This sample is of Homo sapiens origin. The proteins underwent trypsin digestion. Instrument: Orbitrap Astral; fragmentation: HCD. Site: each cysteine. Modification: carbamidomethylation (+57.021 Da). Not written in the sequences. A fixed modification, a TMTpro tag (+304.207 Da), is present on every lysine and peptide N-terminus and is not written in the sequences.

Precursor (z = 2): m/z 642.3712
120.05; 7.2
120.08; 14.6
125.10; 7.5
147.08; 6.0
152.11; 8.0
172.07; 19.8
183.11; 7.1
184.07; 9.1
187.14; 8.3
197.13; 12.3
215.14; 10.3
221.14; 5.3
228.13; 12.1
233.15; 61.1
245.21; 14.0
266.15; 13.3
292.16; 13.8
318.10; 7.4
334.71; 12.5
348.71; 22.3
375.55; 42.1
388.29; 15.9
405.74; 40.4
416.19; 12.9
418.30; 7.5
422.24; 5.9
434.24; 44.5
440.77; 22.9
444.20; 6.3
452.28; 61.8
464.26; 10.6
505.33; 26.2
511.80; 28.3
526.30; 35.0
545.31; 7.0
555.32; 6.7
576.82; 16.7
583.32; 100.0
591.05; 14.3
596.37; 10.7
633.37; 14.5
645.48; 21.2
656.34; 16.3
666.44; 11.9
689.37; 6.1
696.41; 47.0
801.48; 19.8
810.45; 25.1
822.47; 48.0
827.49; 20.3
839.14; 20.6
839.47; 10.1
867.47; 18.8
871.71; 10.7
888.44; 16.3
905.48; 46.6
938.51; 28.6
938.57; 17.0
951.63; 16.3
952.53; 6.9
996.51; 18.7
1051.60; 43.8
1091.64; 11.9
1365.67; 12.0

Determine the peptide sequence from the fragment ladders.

Precursor neutral mass is 1282.728 Da (m/z 642.3712, charge state 2+).

b ladder, read from the N-terminal end, beginning with a proton (1.007):
b1 452.28: +451.27 = F with the terminal +304.21
b2 583.32: +131.04 = M
b3 696.41: +113.09 = L/I
b4 810.45: +114.04 = N
b5 867.47: +57.02 = G
b6 938.51: +71.04 = A
b7 1051.60: +113.09 = L/I
Remainder from the last b ion to MH+ minus water: 214.12 = a gap consistent with L/I + T

These singly charged ions give only part of the sequence: FMLNGAL[gap 214.12]. L is written for L/I.

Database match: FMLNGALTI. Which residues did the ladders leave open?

Gap 214.12 -> TI (214.132)
The whole peptide comes to 1282.728 Da, against 1282.728 measured.

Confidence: confident
Interpreted peaks: Imm-F at 120.08, y2-H2O at 215.14, y2 at 233.15, int MLNG at 416.19, b1 at 452.28, a2 at 555.32, b2 at 583.32, p-H2O²⁺ at 633.37, b3 at 696.41, b4 at 810.45, a5 at 839.47, b5 at 867.47, b6 at 938.51, b7 at 1051.60